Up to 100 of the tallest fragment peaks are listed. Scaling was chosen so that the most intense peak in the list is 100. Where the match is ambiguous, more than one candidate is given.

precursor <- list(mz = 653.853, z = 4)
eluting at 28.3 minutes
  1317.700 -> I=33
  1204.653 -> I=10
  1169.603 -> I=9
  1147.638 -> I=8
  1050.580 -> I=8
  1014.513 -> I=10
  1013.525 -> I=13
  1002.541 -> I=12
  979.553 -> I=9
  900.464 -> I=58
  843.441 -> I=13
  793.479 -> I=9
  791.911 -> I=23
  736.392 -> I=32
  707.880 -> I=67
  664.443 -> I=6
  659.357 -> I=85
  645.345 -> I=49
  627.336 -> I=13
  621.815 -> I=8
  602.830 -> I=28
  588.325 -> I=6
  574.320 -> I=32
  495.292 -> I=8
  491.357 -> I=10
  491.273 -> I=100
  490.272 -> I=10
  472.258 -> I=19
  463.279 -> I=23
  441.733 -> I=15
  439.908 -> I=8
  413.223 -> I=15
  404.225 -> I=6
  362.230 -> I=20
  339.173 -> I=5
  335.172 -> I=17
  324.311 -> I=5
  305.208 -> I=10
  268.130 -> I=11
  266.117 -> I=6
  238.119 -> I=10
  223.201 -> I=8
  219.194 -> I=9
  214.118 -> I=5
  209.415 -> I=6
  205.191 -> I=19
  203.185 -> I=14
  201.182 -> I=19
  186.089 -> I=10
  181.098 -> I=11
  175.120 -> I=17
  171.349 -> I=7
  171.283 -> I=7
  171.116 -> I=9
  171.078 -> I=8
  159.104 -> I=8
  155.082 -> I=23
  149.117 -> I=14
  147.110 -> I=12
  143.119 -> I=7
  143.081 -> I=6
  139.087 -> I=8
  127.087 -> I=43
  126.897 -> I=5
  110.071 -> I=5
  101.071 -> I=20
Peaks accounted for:
- 175.120: y_1
- 664.443: y_3
- 793.479: y_4
- 979.553: y_6
- 490.272: y_6^2
- 1050.580: y_7
- 1147.638: y_8
- 574.320: y_8^2
- 1204.653: y_9
- 602.830: y_9^2
- 1317.700: y_10
- 659.357: y_10^2
- 439.908: y_10^3
- 707.880: y_11^2
- 472.258: y_11^3
- 736.392: y_12^2
- 362.230: b_1
- 491.273: b_2
- 588.325: b_3
- 645.345: b_4
- 843.441: b_6
- 900.464: b_7
- 791.911: y_13-17^2
- 627.336: b_4-18
- 463.279: a_2
- 127.087: internal-PG-28
- 155.082: internal-PG
- 268.130: internal-GPP(ox)
- 101.071: Imm-Q
Candidates, best first:
#1 (itraq8)-GEPGPTGIQGPP(ox)GPAGEEGK(itraq8)R, 90%
Elemental formula: C98[13C]14H182N32[15N]2O37
Calculated monoisotopic mass: 2611.3816 Da
Intensity explained: 69%
Residues the ladder does not order: P5-T6, I8-Q9, G16-E17, G19-K20

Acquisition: Source organism: Capra hircus. Conditions of this sample: strain: Anhui white goat; material: ovary; itraq mix: prepubertal and pubertal ovaries. Protease: trypsin. Note that the instrument was Q Exactive HF.